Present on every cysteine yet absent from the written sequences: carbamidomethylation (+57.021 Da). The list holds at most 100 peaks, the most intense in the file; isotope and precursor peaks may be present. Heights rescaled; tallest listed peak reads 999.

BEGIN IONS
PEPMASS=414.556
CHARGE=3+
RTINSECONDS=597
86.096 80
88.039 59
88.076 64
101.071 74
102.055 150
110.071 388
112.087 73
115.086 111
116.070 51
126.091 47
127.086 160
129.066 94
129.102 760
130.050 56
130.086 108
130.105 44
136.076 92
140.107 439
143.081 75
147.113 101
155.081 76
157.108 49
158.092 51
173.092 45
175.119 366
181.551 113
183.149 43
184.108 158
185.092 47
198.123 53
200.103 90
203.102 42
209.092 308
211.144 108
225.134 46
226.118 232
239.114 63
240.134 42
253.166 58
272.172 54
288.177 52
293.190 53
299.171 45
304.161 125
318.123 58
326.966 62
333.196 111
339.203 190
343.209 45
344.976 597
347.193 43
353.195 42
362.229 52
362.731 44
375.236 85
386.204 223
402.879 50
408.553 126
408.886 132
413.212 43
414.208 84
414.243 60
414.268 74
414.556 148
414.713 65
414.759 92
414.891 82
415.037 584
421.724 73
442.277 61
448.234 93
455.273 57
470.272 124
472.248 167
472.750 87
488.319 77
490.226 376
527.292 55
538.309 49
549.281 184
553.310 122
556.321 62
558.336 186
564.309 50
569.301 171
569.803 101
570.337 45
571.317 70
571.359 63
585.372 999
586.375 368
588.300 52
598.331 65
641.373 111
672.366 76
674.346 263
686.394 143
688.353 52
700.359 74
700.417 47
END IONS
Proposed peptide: RNK[+56.0262]THTLCR, 0.70
Precursor neutral mass: 1240.646 Da
Ions assigned:
110.071  H immonium
175.119  y1
549.281  y4
414.556  prec³⁺
408.886  prec-H2O³⁺ isotope
408.553  prec-H2O³⁺
448.234  y3
414.891  prec³⁺ isotope
86.096  L/I immonium
112.087  R-NH3 immonium
556.321  b4
318.123  y2-NH3
455.273  b3
158.092  y1-NH3
538.309  b4-H2O
157.108  y1-H2O
347.193  b5²⁺

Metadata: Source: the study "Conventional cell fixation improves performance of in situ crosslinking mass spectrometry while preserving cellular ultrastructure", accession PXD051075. Organisms in this study: Escherichia coli and Homo sapiens. Sample details: strain: A549; material: cells; treatment: 4% formaldehyde fixation; dose: 1 mM labeling reagent; time: 30 min labeling; medium: Ham's F-12K with 10% FBS. The peptides come from proteins digested with trypsin. Mass spectrometer: Orbitrap Eclipse. Fragmentation method: HCD.